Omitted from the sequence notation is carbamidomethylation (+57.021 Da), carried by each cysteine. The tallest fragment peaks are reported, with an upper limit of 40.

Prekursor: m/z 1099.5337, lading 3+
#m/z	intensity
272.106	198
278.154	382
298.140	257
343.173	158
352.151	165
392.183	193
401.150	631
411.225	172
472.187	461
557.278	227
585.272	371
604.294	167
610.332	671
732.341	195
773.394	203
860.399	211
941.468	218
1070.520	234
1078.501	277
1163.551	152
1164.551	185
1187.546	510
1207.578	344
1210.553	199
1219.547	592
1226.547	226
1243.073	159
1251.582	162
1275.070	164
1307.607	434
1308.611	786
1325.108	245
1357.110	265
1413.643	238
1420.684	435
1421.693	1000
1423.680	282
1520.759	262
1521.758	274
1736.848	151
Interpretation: RCPEAIFQPSFLGIESSGIHETTFNSIMK (prob. 60%); alternatively another sequence or form (prob. 40%)
Annotated peaks: {"278.154": "y2", "585.272": "b10-17^2", "604.294": "y10^2", "941.468": "y8", "1070.520": "y9", "1207.578": "y10"}

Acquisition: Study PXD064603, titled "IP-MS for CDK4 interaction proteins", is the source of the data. Sample from Homo sapiens. The sample: strain: HEK-293T; material: cells; genotype: Flag-CDK4 overexpression; treatment: anti-Flag immunoprecipitation; time: 48 h after transfection; extract: Flag M2-agarose pull-down, SDS-PAGE. Digestion: trypsin. How were the spectra acquired? On Orbitrap Fusion Lumos, using HCD.